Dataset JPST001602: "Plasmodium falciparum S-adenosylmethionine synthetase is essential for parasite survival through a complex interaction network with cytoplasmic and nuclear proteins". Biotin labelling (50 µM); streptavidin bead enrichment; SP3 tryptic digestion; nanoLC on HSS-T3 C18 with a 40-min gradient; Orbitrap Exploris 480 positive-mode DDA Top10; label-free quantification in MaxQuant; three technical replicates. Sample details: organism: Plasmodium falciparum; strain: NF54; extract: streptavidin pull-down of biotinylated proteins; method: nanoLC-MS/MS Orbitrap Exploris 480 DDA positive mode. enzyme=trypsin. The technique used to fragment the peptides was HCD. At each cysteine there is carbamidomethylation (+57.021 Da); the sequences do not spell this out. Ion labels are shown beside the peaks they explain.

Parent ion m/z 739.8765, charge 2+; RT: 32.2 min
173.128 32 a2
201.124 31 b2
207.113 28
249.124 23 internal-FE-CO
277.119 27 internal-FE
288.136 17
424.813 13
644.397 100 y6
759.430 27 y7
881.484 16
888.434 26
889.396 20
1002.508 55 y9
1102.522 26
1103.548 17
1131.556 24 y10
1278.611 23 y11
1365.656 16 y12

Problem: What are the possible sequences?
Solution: ISFENEDPSSLLK
P(correct): 0.99